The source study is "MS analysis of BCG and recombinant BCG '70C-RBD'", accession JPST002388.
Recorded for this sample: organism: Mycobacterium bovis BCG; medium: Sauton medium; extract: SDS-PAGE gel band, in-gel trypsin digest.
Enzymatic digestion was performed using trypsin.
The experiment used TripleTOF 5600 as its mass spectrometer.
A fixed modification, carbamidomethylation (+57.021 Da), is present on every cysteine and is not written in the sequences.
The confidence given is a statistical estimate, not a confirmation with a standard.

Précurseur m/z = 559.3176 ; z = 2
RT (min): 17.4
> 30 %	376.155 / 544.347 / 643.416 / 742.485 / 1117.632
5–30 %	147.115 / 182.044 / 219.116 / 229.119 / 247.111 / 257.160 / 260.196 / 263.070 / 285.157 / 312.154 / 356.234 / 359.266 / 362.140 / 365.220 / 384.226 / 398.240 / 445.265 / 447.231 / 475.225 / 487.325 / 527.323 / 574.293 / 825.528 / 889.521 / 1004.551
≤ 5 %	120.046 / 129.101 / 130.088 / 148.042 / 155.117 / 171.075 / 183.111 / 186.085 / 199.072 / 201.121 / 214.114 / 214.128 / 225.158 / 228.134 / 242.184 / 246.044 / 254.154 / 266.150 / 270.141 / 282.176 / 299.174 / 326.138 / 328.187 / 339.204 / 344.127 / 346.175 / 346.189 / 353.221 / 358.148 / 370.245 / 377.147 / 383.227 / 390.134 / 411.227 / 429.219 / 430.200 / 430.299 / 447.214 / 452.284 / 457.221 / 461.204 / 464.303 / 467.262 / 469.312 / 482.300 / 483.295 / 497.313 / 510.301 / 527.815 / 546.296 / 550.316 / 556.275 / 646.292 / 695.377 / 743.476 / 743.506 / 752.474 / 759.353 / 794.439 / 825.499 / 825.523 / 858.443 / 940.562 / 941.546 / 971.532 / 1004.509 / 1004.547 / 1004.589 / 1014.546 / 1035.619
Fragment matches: 129.101 [y1-H2O+] | 130.088 [y1-NH3+] | 147.115 [y1+] | 201.121 [a2+] | 219.116 [int M[Oxidation]V-CO] | 228.134 [int GAV] | 229.119 [b2+] | 247.111 [int M[Oxidation]V] | 260.196 [y2+] | 263.070 [int DM[Oxidation]] | 285.157 [int VGGA] | 358.148 [b3-H2O+] | 359.266 [y3+] | 362.140 [int DM[Oxidation]V] | 376.155 [b3+] | 411.227 [b4-CH4SO+] | 430.299 [y4+] | 445.265 [y9++] | 447.231 [a4+] | 475.225 [b4+] | 487.325 [y5+] | 527.323 [y6-NH3+] | 544.347 [y6+] | 546.296 [a5+] | 550.316 [precursor-H2O++] | 574.293 [b5+] | 643.416 [y7+] | 695.377 [b8-CH4SO+] | 742.485 [y8+] | 794.439 [b9-CH4SO+] | 825.523 [y9-CH4SO+] | 858.443 [b9+] | 889.521 [y9+] | 971.532 [b10+] | 1004.547 [y10+] | 1117.632 [precursor+]
Peptide: LDM[Oxidation]VVGGAVLK
Estimated probability: 99%
Modified residues: oxidation on M3 | Theoretical neutral mass: 1116.6213 Da | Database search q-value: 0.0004 | Observed mass: 1116.621 Da | Residues the ladder does not order: none